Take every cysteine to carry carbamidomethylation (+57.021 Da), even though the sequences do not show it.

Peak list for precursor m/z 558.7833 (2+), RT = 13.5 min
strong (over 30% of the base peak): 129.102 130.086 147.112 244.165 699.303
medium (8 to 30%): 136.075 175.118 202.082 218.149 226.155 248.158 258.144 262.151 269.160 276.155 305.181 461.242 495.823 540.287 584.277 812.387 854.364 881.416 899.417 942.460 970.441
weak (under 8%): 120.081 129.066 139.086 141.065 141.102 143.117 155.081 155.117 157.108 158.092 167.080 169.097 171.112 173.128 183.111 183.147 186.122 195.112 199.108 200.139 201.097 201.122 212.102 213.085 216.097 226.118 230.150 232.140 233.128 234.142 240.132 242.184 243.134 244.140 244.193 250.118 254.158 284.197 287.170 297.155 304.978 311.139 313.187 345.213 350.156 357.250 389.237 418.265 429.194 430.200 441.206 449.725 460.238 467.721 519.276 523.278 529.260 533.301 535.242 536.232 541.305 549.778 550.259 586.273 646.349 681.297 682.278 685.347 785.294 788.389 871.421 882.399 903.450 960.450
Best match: RPASGDDLSAK
Confidence: near certain, 99%
Modified residues: none | Chemical formula: C45H77N15O18 | Protein match: DCN1-like protein 4 (Dcun1d4, Q8CCA0) | Precursor neutral mass: 1115.552 Da | Order not shown by the fragments: A3-D6
Explained peaks: y1-H2O at 129.102, y1-NH3 at 130.086, y1 at 147.112, y2-H2O at 200.139, y2-NH3 at 201.122, internal ASG at 216.097, y2 at 218.149, b2 at 254.158, y5-H2O(2+) at 258.144, y3-H2O at 287.170, y3 at 305.181, b7(2+) at 350.156, y4 at 418.265, b9-H2O(2+) at 441.206, prec-H2O(2+) at 549.778, b6 at 584.277, b7-H2O at 681.297, b7-NH3 at 682.278, b7 at 699.303, b8 at 812.387, a9 at 871.421, b9-H2O at 881.416, b9-NH3 at 882.399, b9 at 899.417, y10-H2O at 942.460, y10 at 960.450

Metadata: Organism of origin: Mus musculus. The sample: material: male germ cells; time: round spermatids; fraction: fraction 1. Protein digestion was performed with trypsin. Acquisition: HCD on Q Exactive HF.